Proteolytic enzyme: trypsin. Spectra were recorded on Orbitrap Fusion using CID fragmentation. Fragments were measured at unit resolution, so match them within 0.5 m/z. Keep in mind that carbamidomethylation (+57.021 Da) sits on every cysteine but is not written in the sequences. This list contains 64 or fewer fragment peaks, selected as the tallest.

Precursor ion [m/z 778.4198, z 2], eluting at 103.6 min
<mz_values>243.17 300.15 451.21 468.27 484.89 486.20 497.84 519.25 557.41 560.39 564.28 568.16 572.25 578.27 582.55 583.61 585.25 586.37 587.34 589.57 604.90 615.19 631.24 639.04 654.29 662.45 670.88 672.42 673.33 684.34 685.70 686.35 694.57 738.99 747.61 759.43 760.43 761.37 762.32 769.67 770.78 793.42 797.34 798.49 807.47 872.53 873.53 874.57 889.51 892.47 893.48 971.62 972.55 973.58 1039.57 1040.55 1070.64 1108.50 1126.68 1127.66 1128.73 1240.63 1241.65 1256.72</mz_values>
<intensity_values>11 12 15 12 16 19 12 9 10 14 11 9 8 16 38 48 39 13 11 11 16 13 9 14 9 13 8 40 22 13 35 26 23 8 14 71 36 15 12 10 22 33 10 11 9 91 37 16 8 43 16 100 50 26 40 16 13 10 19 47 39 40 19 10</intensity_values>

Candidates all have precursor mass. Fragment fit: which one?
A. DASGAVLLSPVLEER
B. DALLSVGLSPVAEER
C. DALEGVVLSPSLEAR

It is C, DALEGVVLSPSLEAR.

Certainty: 99%
Annotated peaks:
971.62	y9
872.53	y8
759.43	y7
972.55	y9 iso1
1127.66	y11
672.42	y6
585.25	b6
1128.73	y11 iso1
873.53	y8 iso1
760.43	y7 iso1
685.70	y13 2+
673.33	y6 iso1
486.20	b5
586.37	b6 iso1
684.34	b7
1070.64	y10
300.15	b3
468.27	b5-H2O
1256.72	y12
769.67	p-H2O 2+
797.34	b8
557.41	a6 or y5-H2O